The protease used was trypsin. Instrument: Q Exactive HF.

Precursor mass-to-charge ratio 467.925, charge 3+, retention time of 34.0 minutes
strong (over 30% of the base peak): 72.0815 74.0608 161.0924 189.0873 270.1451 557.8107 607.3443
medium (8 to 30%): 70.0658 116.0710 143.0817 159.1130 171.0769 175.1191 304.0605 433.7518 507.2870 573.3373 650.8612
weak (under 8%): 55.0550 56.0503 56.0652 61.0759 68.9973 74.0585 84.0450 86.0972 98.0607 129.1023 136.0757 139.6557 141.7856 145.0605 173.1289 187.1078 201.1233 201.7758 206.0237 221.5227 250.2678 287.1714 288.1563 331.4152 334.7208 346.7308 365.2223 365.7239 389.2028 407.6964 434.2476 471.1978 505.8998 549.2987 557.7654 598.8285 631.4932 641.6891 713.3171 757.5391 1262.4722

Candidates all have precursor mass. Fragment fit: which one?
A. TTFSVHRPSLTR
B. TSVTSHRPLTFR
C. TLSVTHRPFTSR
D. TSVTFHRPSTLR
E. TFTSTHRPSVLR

D, which is TSVTFHRPSTLR. b and y ions matched in the spectrum: 6 for A, 8 for B, 2 for C, 12 for D and 2 for E.

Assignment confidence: 0.99
Matched peaks: 70.0658 [imm(P)], 72.0815 [imm(V)], 74.0608 [a1], 86.0972 [imm(L/I)], 159.1130 [internal SV-CO], 161.0924 [a2], 171.0769 [b2-H2O], 173.1289 [internal VT-CO], 175.1191 [y1], 187.1078 [internal SV], 189.0873 [b2], 201.1233 [internal VT], 270.1451 [b3-H2O], 287.1714 [y5++], 288.1563 [b3], 365.2223 [y6++], 389.2028 [b4], 433.7518 [y7++], 507.2870 [y8++], 549.2987 [y9-NH3++], 557.8107 [y9++], 573.3373 [y5], 598.8285 [y10-NH3++], 607.3443 [y10++], 650.8612 [y11++]